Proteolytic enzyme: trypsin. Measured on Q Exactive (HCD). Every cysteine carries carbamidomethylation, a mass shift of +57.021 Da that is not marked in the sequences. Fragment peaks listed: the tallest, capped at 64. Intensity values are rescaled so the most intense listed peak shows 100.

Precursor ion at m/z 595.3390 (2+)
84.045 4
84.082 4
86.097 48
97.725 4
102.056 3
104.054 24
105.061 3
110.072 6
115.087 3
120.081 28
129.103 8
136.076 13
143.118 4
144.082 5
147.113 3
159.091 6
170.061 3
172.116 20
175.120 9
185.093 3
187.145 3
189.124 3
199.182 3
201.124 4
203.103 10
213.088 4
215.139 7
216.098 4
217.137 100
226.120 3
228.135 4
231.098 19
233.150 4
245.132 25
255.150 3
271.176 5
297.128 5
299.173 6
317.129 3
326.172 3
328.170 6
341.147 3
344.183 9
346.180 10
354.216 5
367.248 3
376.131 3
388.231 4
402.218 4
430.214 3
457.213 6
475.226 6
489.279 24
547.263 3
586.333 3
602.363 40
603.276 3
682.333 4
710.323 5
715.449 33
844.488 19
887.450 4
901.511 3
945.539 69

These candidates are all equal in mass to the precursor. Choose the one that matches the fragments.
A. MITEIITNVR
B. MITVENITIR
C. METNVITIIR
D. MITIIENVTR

Pick A, MITEIITNVR. b and y ions that find a matching peak: 10 for A, 5 for B, 1 for C and 6 for D.

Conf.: 0.99
Assigned peaks:
175.120 → y1 +R
388.231 → y3 +NV
489.279 → y4 +T
602.363 → y5 +I
715.449 → y6 +I
844.488 → y7 +E
945.539 → y8 +T
245.132 → b2 +MI
346.180 → b3 +T
475.226 → b4 +E
328.170 → b3-H2O
457.213 → b4-H2O
217.137 → a2
586.333 → precursor-H2O(2+)
187.145 → internal IT-CO
203.103 → internal TE-CO
213.088 → internal TE-H2O
215.139 → internal IT
216.098 → internal TN
231.098 → internal TE
326.172 → internal ITE-H2O
344.183 → internal ITE
84.045 → E-H2O immonium
86.097 → L/I immonium
102.056 → E immonium
104.054 → M immonium